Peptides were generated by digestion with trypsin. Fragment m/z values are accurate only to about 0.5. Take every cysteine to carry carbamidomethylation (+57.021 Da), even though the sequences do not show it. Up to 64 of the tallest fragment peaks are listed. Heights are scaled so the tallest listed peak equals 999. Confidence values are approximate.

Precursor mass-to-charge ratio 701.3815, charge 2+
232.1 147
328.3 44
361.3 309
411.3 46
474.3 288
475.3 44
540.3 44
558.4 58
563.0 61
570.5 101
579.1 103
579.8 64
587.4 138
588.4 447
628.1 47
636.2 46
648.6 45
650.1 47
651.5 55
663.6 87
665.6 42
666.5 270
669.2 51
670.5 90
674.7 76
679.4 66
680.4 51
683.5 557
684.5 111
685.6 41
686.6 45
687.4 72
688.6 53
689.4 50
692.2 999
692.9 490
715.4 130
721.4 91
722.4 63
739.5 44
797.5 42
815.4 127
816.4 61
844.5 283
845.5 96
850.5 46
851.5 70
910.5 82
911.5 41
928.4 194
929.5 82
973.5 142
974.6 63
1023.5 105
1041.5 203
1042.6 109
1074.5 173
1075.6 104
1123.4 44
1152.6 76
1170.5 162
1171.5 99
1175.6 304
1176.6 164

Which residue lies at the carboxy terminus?
R, that is, arginine.

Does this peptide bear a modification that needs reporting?
No modification to report.

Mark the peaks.
- y2 +GR, 232.1
- y3 +E, 361.3
- y4 +L, 474.3
- y5 +L, 587.4
- y6 +Q, 715.4
- y7 +E, 844.5
- y8 +E, 973.5
- y9 +T, 1074.5
- y10 +T, 1175.6
- y10²⁺, 588.4
- b3 +LLT, 328.3
- b5 +TE, 558.4
- b6 +E, 687.4
- b7 +Q, 815.4
- b8 +L, 928.4
- b9 +L, 1041.5
- b10 +E, 1170.5
- b4-H2O, 411.3
- b5-H2O, 540.3
- b7-H2O, 797.5
- b8-H2O, 910.5
- b9-H2O, 1023.5
- b10-H2O, 1152.6
- p-H2O²⁺, 692.2
- y4 13C, 475.3
- b7 13C, 816.4
- y7 13C, 845.5
- b8 13C, 929.5
- y8 13C, 974.6
- b9 13C, 1042.6
- y9 13C, 1075.6
- b10 13C, 1171.5
- y10 13C, 1176.6

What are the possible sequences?
LLTTEEQLLEGR [0.99]

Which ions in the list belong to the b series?
b3, b5, b6, b7, b8, b9 and b10.

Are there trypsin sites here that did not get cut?
Missed cleavages: none.

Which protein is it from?
Sodium/hydrogen exchanger 9 (CGI_10021109, K1RK09), residues 268 to 279 (other genes whose proteins hold it: 1).